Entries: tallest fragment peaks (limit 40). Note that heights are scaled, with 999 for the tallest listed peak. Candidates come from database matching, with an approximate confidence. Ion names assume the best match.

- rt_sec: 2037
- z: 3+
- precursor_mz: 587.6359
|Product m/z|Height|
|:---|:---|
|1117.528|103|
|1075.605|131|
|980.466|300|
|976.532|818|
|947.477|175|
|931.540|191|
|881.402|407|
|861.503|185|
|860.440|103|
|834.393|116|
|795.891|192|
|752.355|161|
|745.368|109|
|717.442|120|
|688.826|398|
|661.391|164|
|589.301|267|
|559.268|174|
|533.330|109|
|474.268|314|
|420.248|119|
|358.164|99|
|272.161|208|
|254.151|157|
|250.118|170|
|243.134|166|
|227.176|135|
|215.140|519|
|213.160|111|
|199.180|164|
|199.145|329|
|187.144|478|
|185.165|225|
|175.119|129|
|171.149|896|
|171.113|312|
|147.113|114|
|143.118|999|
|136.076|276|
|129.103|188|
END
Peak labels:
136.08: imm Y
143.12: a_2
171.11: b_2
175.12: y_1
187.14: internal-IT-CO
215.14: internal-IT
254.15: b_3-H2O
272.16: b_3
474.27: y_4
559.27: y_9²⁺
688.83: y_12²⁺
745.37: y_13²⁺
752.36: y_6
795.89: y_14²⁺
881.40: y_7
980.47: y_8
1117.53: y_9
Match: GITIATSHVEYDTPTR
P(correct): 0.99
Modifications: none
Elemental formula: C76H121N21O27
Theoretical neutral mass: 1759.8741 Da
Intensity explained: 51%
Bond coverage: 9 of 15
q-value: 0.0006
Neutral mass: 1759.886 Da
Order not fixed by the main ion series: G1-I2, A5-S7, Y11-D12, T13-T15

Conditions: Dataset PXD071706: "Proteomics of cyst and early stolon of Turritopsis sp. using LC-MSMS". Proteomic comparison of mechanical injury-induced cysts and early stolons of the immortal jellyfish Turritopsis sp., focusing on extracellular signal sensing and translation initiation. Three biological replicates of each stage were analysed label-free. Sample conditions: organism: Turritopsis sp; material: cyst; treatment: mechanical injury. Protease used: trypsin. Precursors were fragmented using HCD; instrument: LTQ Orbitrap.